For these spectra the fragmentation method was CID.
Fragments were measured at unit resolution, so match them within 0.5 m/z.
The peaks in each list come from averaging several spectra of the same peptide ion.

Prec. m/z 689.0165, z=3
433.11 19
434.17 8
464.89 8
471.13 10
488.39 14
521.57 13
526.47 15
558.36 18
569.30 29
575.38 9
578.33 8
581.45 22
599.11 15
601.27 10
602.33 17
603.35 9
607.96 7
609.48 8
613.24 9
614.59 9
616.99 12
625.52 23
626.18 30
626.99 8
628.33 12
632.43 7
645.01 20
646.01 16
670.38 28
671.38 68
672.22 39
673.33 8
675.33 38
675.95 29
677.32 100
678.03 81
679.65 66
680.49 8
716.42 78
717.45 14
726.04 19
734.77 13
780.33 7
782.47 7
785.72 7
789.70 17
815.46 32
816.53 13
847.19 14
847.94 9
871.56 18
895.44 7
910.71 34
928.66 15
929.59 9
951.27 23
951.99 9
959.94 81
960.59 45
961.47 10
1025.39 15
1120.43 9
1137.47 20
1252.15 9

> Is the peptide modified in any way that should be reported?
Nope.

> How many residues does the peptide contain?
It has 17 residues.

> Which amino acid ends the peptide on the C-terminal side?
Lysine [K].

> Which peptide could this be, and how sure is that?
ENQNIDYFILVNNNQVK (99%)

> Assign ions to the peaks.
488.39 [y4], 602.33 [y5], 716.42 [y6], 815.46 [y7], 928.66 [y8], 464.89 [y8++], 521.57 [y9++], 847.94 [y14++], 599.11 [b5], 1137.47 [b9], 569.30 [b9++], 626.18 [b10++], 675.33 [b11++], 789.70 [b13++], 910.71 [b15++], 959.94 [b16++], 616.99 [b10-H2O++], 780.33 [b13-H2O++], 717.45 [y6 isotope], 816.53 [y7 isotope], 929.59 [y8 isotope]

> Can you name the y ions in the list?
y4, y5, y6, y7, y8, y9 and y14.

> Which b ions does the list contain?
b5, b9, b10, b11, b13, b15 and b16.

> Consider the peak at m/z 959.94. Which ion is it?
m/z 959.94: b16++, the first 16 residues (ENQNIDYFILVNNNQV), charge 2+.